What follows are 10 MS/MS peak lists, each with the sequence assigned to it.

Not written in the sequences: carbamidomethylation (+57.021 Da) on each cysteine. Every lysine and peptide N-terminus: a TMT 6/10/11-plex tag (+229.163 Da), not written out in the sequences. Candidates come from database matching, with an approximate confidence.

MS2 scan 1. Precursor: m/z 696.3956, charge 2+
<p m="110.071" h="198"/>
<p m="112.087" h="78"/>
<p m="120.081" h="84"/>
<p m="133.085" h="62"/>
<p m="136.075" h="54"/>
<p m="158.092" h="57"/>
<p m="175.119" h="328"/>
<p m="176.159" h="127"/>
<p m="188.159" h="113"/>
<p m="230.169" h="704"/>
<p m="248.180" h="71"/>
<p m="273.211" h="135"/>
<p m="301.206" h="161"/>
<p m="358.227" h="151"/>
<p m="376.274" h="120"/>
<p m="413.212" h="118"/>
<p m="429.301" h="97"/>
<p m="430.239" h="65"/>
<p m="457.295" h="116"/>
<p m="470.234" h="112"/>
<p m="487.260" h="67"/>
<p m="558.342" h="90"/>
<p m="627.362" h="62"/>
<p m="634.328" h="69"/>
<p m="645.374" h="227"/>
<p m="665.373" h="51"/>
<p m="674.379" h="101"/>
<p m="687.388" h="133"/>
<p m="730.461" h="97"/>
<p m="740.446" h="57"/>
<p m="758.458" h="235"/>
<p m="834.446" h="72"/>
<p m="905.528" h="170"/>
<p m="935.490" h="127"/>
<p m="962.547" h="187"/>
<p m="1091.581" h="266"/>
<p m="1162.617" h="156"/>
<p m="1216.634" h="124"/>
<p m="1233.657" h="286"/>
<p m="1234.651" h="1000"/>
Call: AGVTSIFGPGTR [very high, 99%]
Neutral mass: 1390.777 Da
Ions assigned: 112.09 [immonium R-NH3] | 120.08 [immonium F] | 158.09 [y1-NH3] | 175.12 [y1] | 230.17 [cleaved tag] | 273.21 [a1] | 301.21 [b1] | 358.23 [b2] | 413.21 [y4-NH3] | 429.30 [a3] | 430.24 [y4] | 457.30 [b3] | 470.23 [y5-NH3] | 487.26 [y5] | 558.34 [b4] | 627.36 [b5-H2O] | 634.33 [y6] | 645.37 [b5] | 687.39 [prec-H2O 2+] | 730.46 [a6] | 740.45 [b6-H2O] | 758.46 [b6] | 834.45 [y8] | 905.53 [b7] | 935.49 [y9] | 962.55 [b8] | 1091.58 [y11]

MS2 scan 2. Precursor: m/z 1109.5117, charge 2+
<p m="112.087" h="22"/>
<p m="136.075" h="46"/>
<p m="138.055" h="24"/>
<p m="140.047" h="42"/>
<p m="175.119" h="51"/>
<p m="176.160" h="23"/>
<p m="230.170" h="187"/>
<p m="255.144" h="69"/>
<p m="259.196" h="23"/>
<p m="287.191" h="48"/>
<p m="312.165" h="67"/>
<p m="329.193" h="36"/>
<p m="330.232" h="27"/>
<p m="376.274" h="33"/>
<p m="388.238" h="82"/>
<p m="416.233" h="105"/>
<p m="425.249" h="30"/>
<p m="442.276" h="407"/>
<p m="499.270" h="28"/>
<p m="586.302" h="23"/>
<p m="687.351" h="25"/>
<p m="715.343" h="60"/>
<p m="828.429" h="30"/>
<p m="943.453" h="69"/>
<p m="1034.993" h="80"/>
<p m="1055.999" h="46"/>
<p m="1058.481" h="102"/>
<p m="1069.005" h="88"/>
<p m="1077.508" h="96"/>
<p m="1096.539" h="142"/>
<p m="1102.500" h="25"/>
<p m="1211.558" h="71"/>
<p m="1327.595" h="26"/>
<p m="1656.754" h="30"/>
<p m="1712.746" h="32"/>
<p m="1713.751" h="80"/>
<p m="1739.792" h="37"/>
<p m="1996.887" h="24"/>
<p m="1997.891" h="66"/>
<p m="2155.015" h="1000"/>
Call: GEM[+15.9949]SELDDAGTYFDLGPR [high, 90%]
Neutral mass: 2217.009 Da
Ions assigned: 112.09 [immonium R-NH3] | 136.08 [immonium Y] | 175.12 [y1] | 230.17 [cleaved tag] | 255.14 [y2-NH3] | 259.20 [a1] | 287.19 [b1] | 312.17 [y3-NH3] | 329.19 [y3] | 388.24 [a2] | 416.23 [b2] | 425.25 [y4-NH3] | 442.28 [y4] | 499.27 [b3-CH4SO] | 586.30 [b4-CH4SO] | 687.35 [y6-NH3] | 715.34 [b5-CH4SO] | 828.43 [b6-CH4SO] | 943.45 [b7-CH4SO] | 1058.48 [b8-CH4SO] | 1077.51 [prec-CH4SO 2+] | 1096.54 [y10] | 1211.56 [y11] | 1712.75 [b14-CH4SO]

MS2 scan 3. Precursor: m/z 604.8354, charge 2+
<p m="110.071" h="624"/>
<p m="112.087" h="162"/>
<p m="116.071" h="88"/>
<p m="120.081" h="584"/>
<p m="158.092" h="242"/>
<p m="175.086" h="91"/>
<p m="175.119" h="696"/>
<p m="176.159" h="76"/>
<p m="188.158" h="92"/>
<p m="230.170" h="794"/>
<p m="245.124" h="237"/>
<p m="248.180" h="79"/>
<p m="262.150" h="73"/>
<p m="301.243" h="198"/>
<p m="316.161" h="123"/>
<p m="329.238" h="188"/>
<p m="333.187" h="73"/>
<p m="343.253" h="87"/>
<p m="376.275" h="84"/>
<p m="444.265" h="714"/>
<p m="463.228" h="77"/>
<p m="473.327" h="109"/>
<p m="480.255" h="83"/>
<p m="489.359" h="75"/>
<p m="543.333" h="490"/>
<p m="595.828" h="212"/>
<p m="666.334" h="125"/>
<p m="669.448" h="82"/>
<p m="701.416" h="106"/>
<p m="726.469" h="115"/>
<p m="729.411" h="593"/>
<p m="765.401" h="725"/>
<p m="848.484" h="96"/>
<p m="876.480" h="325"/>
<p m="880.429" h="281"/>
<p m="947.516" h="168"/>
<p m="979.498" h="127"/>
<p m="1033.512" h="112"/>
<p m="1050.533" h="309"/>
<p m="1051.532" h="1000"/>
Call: VDVWFASR [very high, 99%]
Neutral mass: 1207.656 Da
Ions assigned: 112.09 [immonium R-NH3] | 120.08 [immonium F] | 158.09 [y1-NH3] | 175.12 [y1] | 230.17 [cleaved tag] | 245.12 [y2-NH3] | 262.15 [y2] | 301.24 [a1] | 316.16 [y3-NH3] | 329.24 [b1] | 333.19 [y3] | 444.27 [b2] | 463.23 [y4-NH3] | 480.26 [y4] | 543.33 [b3] | 595.83 [prec-H2O 2+] | 666.33 [y5] | 701.42 [a4] | 729.41 [b4] | 765.40 [y6] | 848.48 [a5] | 876.48 [b5] | 880.43 [y7] | 947.52 [b6]

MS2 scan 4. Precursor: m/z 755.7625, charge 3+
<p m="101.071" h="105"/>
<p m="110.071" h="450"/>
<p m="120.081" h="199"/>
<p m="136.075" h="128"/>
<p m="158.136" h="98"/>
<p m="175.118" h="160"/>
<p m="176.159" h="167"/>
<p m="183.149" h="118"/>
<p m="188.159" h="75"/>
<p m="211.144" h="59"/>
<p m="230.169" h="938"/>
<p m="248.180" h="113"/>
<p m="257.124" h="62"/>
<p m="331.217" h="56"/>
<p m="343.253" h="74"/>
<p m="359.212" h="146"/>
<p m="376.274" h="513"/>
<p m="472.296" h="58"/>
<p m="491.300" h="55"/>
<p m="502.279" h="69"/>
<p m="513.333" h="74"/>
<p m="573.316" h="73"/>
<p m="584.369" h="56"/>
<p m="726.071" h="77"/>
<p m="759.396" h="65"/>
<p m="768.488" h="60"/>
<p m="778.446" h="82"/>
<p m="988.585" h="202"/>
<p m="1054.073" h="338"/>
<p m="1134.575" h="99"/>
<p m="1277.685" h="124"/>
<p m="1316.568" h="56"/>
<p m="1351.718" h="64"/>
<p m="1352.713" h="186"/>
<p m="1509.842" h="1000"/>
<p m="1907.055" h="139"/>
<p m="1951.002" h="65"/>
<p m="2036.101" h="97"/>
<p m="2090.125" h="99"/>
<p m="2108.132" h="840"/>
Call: ELCQFTLRPLSESVK [high, 90%]
Neutral mass: 2264.266 Da
Ions assigned: 101.07 [immonium Q] | 120.08 [immonium F] | 230.17 [cleaved tag] | 331.22 [a1] | 359.21 [b1] | 376.27 [y1] | 472.30 [b2] | 778.45 [y5] | 988.59 [y7] | 1277.69 [b8] | 1907.06 [y14]

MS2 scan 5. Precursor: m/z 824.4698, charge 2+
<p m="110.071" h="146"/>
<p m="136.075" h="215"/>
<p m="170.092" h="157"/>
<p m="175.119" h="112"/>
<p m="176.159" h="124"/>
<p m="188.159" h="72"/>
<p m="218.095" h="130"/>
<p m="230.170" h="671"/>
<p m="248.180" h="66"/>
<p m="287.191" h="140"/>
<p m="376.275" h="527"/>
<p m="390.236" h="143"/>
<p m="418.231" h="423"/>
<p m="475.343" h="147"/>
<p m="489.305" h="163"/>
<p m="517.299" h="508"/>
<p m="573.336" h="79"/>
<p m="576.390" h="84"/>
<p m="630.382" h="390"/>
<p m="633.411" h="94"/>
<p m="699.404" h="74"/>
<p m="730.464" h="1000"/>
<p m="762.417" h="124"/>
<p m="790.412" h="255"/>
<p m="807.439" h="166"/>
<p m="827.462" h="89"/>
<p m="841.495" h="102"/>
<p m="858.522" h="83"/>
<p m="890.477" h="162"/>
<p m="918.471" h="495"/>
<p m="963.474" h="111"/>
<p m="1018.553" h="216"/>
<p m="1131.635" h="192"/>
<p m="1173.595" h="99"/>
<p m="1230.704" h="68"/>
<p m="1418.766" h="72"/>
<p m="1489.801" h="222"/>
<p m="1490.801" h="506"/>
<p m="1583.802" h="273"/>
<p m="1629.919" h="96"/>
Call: GMVLCQPGTVK [very high, 99%]
Neutral mass: 1646.925 Da
Ions assigned: 230.17 [cleaved tag] | 287.19 [b1] | 376.28 [y1] | 390.24 [a2] | 418.23 [b2] | 475.34 [y2] | 489.31 [a3] | 517.30 [b3] | 576.39 [y3] | 630.38 [b4] | 633.41 [y4] | 730.46 [y5] | 762.42 [a5] | 790.41 [b5] | 841.50 [y6-NH3] | 858.52 [y6] | 890.48 [a6] | 918.47 [b6] | 1018.55 [y7] | 1131.64 [y8] | 1173.60 [b9] | 1230.70 [y9]

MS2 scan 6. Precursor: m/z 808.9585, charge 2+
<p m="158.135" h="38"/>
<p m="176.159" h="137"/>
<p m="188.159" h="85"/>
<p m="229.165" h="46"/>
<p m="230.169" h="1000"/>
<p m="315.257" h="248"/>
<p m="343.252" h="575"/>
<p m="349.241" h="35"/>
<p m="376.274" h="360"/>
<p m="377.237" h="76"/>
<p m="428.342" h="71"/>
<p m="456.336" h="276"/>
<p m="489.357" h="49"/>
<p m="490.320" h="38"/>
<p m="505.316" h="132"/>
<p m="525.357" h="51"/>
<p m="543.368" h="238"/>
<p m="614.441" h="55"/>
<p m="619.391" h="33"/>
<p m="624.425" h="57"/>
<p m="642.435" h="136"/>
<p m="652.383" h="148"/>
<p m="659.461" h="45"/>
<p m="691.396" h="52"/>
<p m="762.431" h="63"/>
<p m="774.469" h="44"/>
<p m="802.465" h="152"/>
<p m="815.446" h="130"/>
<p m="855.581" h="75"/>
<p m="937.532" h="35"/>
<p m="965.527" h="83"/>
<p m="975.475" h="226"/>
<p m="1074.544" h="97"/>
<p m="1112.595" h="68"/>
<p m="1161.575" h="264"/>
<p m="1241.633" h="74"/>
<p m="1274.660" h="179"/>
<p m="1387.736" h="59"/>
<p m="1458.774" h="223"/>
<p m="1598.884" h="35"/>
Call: LISVCYFEK [very high, 99%]
Neutral mass: 1615.902 Da
Ions assigned: 230.17 [cleaved tag] | 315.26 [a1] | 343.25 [b1] | 376.27 [y1] | 428.34 [a2] | 456.34 [b2] | 505.32 [y2] | 525.36 [b3-H2O] | 543.37 [b3] | 614.44 [a4] | 624.43 [b4-H2O] | 642.44 [b4] | 652.38 [y3] | 774.47 [a5] | 802.47 [b5] | 815.45 [y4] | 937.53 [a6] | 965.53 [b6] | 975.48 [y5] | 1074.54 [y6] | 1112.60 [b7] | 1161.58 [y7] | 1241.63 [b8] | 1274.66 [y8]

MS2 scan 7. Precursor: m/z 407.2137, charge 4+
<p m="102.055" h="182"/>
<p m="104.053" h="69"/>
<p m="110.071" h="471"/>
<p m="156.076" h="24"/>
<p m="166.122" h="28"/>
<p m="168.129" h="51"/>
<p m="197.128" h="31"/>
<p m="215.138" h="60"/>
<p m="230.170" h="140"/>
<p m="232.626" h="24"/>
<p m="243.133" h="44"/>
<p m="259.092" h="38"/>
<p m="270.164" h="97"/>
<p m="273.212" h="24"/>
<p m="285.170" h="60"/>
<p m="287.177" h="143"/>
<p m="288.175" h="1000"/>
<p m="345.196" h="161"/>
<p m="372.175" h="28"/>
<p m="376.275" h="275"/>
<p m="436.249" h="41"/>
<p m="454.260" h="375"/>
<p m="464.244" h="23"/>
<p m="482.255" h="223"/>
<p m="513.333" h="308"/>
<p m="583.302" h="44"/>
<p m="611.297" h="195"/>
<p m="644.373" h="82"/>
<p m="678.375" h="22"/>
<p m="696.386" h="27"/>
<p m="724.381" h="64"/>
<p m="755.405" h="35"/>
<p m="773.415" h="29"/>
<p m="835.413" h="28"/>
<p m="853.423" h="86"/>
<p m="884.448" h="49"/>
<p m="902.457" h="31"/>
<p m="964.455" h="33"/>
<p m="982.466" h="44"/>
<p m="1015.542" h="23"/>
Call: DHELEEMHK [very high, 99%]
Neutral mass: 1624.826 Da
Ions assigned: 102.06 [immonium E] | 104.05 [immonium M] | 110.07 [immonium H] | 215.14 [internal EL-CO] | 230.17 [cleaved tag] | 232.63 [b2-H2O 2+] | 243.13 [internal EL] | 259.09 [internal EE] | 345.20 [b1] | 372.18 [internal ELE] | 376.28 [y1] | 454.26 [a2] | 464.24 [b2-H2O] | 482.26 [b2] | 513.33 [y2] | 583.30 [a3] | 611.30 [b3] | 644.37 [y3] | 696.39 [a4] | 724.38 [b4] | 755.41 [y4-H2O] | 773.42 [y4] | 835.41 [b5-H2O] | 853.42 [b5] | 884.45 [y5-H2O] | 902.46 [y5] | 964.46 [b6-H2O] | 982.47 [b6] | 1015.54 [y6]

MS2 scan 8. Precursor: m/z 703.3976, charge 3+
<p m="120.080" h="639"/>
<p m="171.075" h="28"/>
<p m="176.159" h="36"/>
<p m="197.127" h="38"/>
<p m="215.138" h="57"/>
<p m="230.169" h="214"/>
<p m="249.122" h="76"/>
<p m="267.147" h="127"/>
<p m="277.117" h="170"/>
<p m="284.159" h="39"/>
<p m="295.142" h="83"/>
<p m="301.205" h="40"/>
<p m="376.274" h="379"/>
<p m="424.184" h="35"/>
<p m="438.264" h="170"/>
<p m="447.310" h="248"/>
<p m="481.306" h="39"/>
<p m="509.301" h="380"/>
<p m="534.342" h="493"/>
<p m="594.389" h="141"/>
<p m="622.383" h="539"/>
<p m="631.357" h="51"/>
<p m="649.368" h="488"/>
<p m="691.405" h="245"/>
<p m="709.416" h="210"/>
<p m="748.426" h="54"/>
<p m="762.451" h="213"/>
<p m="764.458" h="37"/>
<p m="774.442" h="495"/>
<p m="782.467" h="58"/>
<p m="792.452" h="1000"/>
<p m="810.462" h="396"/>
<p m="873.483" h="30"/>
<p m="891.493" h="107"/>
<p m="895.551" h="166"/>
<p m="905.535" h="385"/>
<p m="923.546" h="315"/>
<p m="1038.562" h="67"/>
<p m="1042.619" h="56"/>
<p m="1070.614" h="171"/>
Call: AHALSTLFFEIDSAK [very high, 99%]
Neutral mass: 2107.171 Da
Ions assigned: 120.08 [immonium F] | 197.13 [internal TL-H2O] | 215.14 [internal TL] | 230.17 [cleaved tag] | 249.12 [internal FE-CO] | 267.15 [internal FF-CO] | 277.12 [internal FE] | 295.14 [internal FF] | 301.21 [b1] | 376.27 [y1] | 424.18 [internal FFE] | 438.26 [b2] | 447.31 [y2] | 481.31 [a3] | 509.30 [b3] | 534.34 [y3] | 594.39 [a4] | 622.38 [b4] | 631.36 [y4-H2O] | 649.37 [y4] | 691.41 [b5-H2O] | 709.42 [b5] | 762.45 [y5] | 782.47 [a6] | 792.45 [b6-H2O] | 810.46 [b6] | 873.48 [y6-H2O] | 891.49 [y6] | 895.55 [a7] | 905.54 [b7-H2O] | 923.55 [b7] | 1038.56 [y7] | 1042.62 [a8] | 1070.61 [b8]

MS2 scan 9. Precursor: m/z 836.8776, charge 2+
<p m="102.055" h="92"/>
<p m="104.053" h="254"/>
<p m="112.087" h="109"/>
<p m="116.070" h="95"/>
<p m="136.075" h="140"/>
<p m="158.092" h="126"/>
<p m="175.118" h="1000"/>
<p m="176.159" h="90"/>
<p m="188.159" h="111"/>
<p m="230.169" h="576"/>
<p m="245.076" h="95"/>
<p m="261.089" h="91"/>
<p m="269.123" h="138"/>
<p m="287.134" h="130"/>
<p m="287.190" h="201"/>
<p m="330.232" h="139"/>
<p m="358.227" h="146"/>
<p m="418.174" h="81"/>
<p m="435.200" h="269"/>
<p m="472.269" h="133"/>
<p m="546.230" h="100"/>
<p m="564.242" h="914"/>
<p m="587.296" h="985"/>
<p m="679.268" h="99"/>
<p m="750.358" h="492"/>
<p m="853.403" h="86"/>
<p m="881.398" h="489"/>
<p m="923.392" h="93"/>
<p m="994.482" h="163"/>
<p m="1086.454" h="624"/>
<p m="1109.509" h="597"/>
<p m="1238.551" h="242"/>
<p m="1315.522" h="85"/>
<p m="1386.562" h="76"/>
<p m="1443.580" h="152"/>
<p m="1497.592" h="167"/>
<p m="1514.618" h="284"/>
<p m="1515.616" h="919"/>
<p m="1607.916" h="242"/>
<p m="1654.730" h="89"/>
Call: GANDYMLDEMER [very high, 99%]
Neutral mass: 1671.741 Da
Ions assigned: 102.06 [immonium E] | 104.05 [immonium M] | 112.09 [immonium R-NH3] | 136.08 [immonium Y] | 158.09 [y1-NH3] | 175.12 [y1] | 230.17 [cleaved tag] | 245.08 [internal DE] | 261.09 [internal EM] | 287.13 [y2-NH3] | 287.19 [b1] | 330.23 [a2] | 358.23 [b2] | 418.17 [y3-NH3] | 435.20 [y3] | 472.27 [b3] | 546.23 [y4-H2O] | 564.24 [y4] | 587.30 [b4] | 679.27 [y5] | 750.36 [b5] | 853.40 [a6] | 881.40 [b6] | 923.39 [y7] | 994.48 [b7] | 1086.45 [y8] | 1109.51 [b8] | 1238.55 [b9] | 1315.52 [y10] | 1386.56 [y11]

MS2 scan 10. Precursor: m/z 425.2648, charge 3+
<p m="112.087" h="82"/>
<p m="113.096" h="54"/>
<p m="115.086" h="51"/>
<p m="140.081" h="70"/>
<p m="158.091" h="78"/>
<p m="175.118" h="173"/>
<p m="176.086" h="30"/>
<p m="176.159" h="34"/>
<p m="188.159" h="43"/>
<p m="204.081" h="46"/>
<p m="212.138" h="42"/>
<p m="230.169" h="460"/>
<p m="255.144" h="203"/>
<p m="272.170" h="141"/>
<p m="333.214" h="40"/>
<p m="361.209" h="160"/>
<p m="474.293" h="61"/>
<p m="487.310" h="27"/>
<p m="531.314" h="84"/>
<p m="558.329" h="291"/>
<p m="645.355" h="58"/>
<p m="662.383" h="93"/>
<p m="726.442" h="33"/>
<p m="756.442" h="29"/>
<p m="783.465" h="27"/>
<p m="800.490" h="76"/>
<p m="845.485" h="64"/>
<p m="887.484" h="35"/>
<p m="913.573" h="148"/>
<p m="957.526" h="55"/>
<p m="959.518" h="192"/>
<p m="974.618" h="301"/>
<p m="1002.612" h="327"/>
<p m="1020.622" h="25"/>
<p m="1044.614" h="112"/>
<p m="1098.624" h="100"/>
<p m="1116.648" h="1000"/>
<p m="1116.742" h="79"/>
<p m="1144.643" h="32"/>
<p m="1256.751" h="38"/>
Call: MIGNKPR [very high, 99%]
Neutral mass: 1272.773 Da
Ions assigned: 112.09 [immonium R-NH3] | 158.09 [y1-NH3] | 175.12 [y1] | 230.17 [cleaved tag] | 255.14 [y2-NH3] | 272.17 [y2] | 333.21 [a1] | 361.21 [b1] | 474.29 [b2] | 531.31 [b3] | 645.36 [b4] | 726.44 [y4-NH3] | 783.47 [y5-NH3] | 800.49 [y5] | 913.57 [y6] | 974.62 [a5] | 1002.61 [b5]

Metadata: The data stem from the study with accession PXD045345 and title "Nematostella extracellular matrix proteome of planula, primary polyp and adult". Origin (species): Nematostella vectensis. Digestion: trypsin. Spectra were acquired on Q Exactive.